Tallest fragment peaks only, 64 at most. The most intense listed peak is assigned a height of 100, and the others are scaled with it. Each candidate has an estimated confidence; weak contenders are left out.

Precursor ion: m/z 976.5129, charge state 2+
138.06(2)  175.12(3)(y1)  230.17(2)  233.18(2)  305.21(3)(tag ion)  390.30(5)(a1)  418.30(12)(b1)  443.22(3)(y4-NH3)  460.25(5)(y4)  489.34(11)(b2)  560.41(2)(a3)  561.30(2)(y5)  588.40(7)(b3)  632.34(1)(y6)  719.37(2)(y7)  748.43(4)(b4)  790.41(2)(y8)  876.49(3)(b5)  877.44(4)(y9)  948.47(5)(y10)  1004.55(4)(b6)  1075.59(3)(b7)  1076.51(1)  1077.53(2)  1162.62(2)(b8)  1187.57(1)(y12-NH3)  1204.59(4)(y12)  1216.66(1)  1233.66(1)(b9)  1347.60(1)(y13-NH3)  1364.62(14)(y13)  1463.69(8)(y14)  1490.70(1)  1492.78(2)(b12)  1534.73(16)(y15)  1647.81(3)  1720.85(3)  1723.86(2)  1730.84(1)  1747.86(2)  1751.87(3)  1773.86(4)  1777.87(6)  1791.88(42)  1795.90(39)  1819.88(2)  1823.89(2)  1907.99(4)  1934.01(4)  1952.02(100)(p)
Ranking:
1. [+304.2071]-LAVC[+57.0215]QQASASATPTSR: very strong
Modified residues: a TMTpro tag on the N-terminus and carbamidomethylation on C4 | Molecular formula: C74[13C]7H139N23[15N]2O28S | Calculated mass: 1951.0118 Da | Precursor error: -0.3 ppm | Share of listed intensity explained: 64% | From protein: Mitochondrial glutamate carrier 2 (Slc25a18, Q505J6) | Taxon: Rattus norvegicus

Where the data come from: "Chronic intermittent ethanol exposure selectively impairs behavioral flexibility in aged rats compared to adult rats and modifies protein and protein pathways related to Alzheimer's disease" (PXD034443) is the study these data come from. The sample derives from Rattus norvegicus. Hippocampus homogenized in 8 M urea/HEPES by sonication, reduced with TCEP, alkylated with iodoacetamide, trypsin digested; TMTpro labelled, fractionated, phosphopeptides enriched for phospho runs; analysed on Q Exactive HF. Experimental condition: material: hippocampus; time: aged (70 weeks old at start); tmt mix: ethanol gavage and water gavage rats; fraction: 6. Proteolysis: trypsin. Acquisition was done on Q Exactive HF.